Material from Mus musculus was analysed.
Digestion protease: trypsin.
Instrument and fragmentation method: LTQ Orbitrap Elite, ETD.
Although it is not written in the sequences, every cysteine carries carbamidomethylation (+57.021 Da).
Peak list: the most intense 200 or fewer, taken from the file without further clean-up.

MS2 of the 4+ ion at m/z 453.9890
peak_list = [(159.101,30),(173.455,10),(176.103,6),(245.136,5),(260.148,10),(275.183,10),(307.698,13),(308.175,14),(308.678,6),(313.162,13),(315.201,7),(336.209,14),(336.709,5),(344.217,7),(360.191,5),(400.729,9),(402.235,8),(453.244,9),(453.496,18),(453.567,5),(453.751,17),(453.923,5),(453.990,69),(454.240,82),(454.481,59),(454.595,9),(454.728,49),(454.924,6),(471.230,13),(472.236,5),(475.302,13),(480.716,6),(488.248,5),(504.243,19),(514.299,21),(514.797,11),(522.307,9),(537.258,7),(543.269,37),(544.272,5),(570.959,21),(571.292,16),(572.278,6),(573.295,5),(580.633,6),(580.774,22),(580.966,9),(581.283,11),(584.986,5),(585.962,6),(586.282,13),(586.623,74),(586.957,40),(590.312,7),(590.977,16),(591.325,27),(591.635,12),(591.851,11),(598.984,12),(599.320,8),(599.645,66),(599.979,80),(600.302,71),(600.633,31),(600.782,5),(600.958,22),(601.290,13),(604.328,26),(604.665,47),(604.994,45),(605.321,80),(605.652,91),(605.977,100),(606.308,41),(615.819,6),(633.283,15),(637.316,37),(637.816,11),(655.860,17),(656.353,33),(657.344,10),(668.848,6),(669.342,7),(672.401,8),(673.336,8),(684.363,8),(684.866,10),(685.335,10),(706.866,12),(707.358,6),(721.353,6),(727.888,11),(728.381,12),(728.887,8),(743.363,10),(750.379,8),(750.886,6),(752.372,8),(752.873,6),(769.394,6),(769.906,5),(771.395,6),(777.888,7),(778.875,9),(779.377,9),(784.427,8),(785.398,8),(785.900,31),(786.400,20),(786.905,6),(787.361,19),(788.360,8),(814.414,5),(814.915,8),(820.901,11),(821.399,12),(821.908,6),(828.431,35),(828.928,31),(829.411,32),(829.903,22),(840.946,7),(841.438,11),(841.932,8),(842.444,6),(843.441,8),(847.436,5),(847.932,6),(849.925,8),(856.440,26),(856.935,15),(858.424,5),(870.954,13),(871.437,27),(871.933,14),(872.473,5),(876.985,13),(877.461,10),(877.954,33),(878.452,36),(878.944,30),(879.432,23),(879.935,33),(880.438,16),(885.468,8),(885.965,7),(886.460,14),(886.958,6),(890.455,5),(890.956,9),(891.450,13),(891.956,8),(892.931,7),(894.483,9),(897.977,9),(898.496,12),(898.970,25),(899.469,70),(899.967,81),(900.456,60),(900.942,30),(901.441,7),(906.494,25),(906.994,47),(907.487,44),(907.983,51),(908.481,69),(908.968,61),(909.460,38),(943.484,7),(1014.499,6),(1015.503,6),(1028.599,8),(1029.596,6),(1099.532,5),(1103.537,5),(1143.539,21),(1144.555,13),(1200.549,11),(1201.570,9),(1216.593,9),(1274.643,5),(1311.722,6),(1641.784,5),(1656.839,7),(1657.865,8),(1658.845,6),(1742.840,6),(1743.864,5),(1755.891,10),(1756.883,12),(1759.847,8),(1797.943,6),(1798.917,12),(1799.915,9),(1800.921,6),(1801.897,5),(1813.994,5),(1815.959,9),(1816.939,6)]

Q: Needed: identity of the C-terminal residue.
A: Arginine, symbol R.

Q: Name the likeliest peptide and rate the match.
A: GLGDSGEGPRAEGLVSRR
Certainty: secure, 99%

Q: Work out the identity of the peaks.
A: 159.10 z1; 307.70 z5++; 315.20 z2; 336.21 z6++; 336.71 z6++ isotope; 360.19 c4; 400.73 z7++; 402.24 z3; 453.99 p++++; 454.24 p++++ isotope; 504.24 c6; 514.30 z9++; 514.80 z9++ isotope; 572.28 c12++; 580.63 z17+++; 580.97 z17+++ isotope; 633.28 c7; 655.86 z12++; 684.36 z13++; 684.87 z13++ isotope; 706.87 c15++; 727.89 z14++; 750.38 c16++; 750.89 c16++ isotope; 785.40 z15++; 787.36 c9; 788.36 c9 isotope; 828.43 c17++; 828.93 c17++ isotope; 1014.50 c11; 1015.50 c11 isotope; 1028.60 z9+H; 1029.60 z9+H isotope; 1143.54 c12; 1200.55 c13; 1311.72 z12+H

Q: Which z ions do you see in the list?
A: z1, z2, z3, z5, z6, z7, z9, z12, z13, z14, z15 and z17.

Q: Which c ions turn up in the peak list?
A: c4, c6, c7, c9, c11, c12, c13, c15, c16 and c17.

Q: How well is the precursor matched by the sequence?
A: From the calculated m/z, 453.9882, an error of +1.7 ppm follows.